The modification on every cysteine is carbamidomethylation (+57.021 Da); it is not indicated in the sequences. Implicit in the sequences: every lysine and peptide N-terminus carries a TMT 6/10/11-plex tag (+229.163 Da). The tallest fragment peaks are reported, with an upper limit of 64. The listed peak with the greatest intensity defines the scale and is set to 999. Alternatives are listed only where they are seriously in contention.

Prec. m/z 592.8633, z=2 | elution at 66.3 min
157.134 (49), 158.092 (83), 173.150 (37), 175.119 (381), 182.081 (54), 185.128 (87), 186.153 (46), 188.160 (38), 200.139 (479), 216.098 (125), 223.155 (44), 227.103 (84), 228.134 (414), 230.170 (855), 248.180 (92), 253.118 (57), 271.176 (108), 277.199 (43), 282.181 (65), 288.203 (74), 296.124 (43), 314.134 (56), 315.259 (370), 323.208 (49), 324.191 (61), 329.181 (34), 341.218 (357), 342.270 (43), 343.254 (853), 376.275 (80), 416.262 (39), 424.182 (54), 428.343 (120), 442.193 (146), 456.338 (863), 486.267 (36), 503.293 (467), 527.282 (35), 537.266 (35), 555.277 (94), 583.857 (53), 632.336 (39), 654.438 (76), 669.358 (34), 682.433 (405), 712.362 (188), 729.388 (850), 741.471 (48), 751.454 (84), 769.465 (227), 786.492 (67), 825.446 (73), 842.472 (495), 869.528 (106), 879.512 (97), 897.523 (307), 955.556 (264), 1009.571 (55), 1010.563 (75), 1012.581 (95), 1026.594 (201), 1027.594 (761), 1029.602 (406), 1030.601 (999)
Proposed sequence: LLPESQIR
Est. probability: 99%
Other candidates: none in contention
Modified residues: only the fixed ones; Calculated mass: 1183.7128 Da; Mass error: -0.6 ppm; Bonds covered: 7 of 7; Protein: Carboxypeptidase B (Cpb1, B2RS76); Neutral mass: 1183.712 Da; Stretches of unproven order: none
Assignments: y1-NH3 158.092, y1 175.119, internal SQ 216.098, internal PE 227.103, intact tag 230.170, y2-NH3 271.176, y2 288.203, internal PES-H2O 296.124, internal PES 314.134, a1 315.259, internal SQI 329.181, b1 343.254, y3 416.262, a2 428.343, internal PESQ 442.193, b2 456.338, y4-NH3 486.267, y4 503.293, internal PESQI 555.277, precursor-H2O²⁺ 583.857, y5 632.336, a4 654.438, b4 682.433, y6-NH3 712.362, y6 729.388, a5 741.471, b5-H2O 751.454, b5 769.465, y7-NH3 825.446, y7 842.472, a6 869.528, b6-H2O 879.512, b6 897.523

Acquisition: The origin of the sample is Mus musculus. Digested with trypsin. Mass spectrometer Orbitrap Fusion Lumos, fragmentation HCD.